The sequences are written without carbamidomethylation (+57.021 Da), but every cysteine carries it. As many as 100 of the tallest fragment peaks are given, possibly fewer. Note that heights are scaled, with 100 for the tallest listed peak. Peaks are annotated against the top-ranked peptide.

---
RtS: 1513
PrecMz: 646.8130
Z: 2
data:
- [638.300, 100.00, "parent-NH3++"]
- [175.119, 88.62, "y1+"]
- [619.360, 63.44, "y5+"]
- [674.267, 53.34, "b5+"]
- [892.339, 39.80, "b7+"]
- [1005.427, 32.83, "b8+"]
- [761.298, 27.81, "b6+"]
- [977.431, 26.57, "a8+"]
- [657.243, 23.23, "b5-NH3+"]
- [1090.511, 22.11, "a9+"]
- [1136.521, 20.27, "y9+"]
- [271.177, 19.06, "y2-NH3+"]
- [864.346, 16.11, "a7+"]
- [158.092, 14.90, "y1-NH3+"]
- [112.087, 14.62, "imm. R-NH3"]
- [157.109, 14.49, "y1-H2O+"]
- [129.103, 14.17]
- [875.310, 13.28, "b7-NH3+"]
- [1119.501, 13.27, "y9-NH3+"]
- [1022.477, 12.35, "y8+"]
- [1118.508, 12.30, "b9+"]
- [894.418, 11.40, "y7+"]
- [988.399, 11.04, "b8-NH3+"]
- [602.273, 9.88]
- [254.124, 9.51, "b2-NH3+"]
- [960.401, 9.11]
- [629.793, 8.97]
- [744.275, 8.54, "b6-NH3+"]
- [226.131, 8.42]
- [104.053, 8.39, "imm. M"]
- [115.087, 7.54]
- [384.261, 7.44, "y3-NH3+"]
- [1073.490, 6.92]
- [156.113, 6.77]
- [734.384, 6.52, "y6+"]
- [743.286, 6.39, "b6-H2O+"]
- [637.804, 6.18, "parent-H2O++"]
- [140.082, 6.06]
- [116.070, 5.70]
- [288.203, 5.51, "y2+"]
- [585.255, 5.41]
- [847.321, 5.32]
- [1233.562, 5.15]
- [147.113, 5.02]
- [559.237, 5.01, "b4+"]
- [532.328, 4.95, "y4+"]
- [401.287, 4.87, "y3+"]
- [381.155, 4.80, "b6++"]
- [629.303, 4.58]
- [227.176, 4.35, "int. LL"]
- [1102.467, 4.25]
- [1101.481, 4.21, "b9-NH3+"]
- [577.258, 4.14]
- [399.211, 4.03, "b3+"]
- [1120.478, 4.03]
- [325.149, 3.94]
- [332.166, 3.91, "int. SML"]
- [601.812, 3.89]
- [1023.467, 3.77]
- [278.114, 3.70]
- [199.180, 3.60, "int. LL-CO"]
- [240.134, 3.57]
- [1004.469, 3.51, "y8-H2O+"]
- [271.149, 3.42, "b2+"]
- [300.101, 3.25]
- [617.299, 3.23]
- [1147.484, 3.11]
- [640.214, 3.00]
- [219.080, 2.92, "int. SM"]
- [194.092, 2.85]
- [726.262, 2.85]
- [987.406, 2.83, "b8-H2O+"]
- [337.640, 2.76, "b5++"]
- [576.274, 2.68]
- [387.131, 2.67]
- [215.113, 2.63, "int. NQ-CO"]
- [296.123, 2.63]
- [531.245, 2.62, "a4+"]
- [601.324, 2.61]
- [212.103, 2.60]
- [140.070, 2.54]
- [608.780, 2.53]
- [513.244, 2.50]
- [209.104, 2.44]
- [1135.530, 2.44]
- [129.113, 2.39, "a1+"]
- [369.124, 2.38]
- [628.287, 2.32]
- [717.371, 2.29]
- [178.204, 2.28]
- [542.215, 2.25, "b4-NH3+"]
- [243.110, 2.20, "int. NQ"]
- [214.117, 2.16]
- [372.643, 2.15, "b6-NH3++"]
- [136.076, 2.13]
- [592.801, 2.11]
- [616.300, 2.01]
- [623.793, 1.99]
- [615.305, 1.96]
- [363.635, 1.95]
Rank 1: RNQCDSMLLR
Est. probability: 99%
Modified residues: only the fixed ones; Precursor error: -0.8 ppm; Intensity explained: 79%; Order not fixed by the main ion series: none

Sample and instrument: Conditions of this sample: run type: standard. Method used for fragmentation: HCD. The peptides are synthetic standards.